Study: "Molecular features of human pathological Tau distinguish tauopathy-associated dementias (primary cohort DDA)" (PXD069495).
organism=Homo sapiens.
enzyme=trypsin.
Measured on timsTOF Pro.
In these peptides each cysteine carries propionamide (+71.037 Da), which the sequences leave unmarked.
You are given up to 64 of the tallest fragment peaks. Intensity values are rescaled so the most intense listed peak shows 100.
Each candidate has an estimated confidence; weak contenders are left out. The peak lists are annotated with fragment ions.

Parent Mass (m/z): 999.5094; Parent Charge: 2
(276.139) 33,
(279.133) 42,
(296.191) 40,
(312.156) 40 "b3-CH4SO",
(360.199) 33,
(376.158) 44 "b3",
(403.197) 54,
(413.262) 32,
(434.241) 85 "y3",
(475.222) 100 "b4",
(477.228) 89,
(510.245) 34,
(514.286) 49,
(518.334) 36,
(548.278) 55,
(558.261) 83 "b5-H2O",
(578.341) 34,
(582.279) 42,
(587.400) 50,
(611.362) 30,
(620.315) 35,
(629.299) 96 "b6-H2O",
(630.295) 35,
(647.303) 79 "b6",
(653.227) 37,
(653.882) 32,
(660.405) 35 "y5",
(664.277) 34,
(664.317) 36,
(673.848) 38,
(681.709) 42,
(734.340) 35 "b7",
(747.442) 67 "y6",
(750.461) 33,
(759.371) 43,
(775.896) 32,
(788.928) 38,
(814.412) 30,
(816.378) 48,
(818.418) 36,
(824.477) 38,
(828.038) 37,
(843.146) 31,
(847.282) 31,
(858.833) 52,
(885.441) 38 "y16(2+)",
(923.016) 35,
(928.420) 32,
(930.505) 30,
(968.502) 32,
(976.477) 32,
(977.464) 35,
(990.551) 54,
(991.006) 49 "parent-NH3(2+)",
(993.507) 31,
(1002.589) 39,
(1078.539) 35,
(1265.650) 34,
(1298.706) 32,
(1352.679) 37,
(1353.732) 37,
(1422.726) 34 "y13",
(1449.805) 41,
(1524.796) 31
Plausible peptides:
- DLM(ox)VTASSETSISLIWTK	secure
Modifications: oxidation on M3 | Formula: C87H144N20O31S | Error: +0.8 ppm | Intensity explained: 29% | Order not shown by the fragments: D1-L2, S8-I12, W16-K18